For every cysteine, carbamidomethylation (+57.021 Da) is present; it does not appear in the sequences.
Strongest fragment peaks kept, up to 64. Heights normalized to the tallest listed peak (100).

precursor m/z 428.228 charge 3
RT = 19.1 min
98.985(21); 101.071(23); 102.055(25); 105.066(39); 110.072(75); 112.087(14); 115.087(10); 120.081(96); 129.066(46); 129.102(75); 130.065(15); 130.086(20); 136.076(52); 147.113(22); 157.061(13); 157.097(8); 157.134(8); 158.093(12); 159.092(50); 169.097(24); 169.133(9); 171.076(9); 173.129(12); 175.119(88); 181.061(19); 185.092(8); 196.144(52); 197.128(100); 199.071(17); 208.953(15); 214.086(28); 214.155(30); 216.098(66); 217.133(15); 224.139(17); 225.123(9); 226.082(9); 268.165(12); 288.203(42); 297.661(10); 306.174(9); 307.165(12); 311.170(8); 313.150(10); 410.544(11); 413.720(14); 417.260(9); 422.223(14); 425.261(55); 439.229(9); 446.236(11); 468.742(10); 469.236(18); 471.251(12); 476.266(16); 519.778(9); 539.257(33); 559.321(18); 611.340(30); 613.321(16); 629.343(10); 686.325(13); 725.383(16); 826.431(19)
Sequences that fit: {"QISQTNWHLR": "99%"}
Mods: none | Chemical formula: C56H87N19O16 | Bonds covered: 6 of 9 | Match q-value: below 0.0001 | From protein: Outer-membrane lipoprotein LolB (lolB, B6EHH3) | Organism: Aliivibrio salmonicida | Precursor neutral mass: 1281.662 Da
Peak identities: 175.119: y_1 +R | 288.203: y_2 +L | 425.261: y_3 +H | 611.340: y_4 +W | 306.174: y_4(2+) | 725.383: y_5 +N | 826.431: y_6 +T | 413.720: y_6(2+) | 158.093: y_1-17 | 297.661: y_4-17(2+) | 468.742: y_7-18(2+) | 469.236: y_7-17(2+) | 224.139: b_2-18 | 225.123: b_2-17 | 311.170: b_3-18 | 439.229: b_4-18 | 101.071: a_1 | 214.155: a_2 | 422.223: precursor-18(3+) | 110.072: imm(H) | 112.087: imm(R-17) | 159.092: imm(W)

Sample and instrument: The sample derives from Aliivibrio salmonicida LFI1238. Experimental condition: strain: LFI1238; medium: minimal medium with 1% beta-chitin as sole carbon source; time: mid-exponential phase. The sample was digested using trypsin. Tandem mass spectra were obtained on Q Exactive by means of HCD fragmentation.